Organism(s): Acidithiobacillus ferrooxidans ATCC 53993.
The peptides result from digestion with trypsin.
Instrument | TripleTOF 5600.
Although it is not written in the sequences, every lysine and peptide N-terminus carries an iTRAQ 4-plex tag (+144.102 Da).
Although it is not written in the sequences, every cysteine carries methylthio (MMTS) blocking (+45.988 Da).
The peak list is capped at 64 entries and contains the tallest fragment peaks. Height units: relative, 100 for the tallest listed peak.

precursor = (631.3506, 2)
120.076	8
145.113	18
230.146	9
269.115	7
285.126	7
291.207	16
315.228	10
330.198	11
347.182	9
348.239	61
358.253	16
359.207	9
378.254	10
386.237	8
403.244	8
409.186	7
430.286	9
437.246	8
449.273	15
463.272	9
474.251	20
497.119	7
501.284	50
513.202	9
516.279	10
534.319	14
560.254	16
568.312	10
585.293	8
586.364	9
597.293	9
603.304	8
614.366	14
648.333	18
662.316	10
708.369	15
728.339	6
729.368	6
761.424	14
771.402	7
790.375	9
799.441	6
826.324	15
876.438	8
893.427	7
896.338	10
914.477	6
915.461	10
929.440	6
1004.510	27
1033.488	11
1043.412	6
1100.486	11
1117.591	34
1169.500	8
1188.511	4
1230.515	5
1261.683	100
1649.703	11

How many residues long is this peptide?
10 residues.

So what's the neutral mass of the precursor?
The calculation (m/z − 1.00728) × 2 returns 1260.687 Da.

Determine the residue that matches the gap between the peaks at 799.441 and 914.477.
Subtraction gives 115.036, which matches the residue mass of aspartate (D) (115.027).

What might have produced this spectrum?
LGADINADGK (0.99)

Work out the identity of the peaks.
  348.239 y2
  501.284 b4
  1004.510 y9
  474.251 y8^2+
  648.333 y5
  358.253 a3
  614.366 b5
  761.424 y6
  463.272 y3
  876.438 y7
  799.441 b7
  914.477 b8

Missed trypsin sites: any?
No site was missed.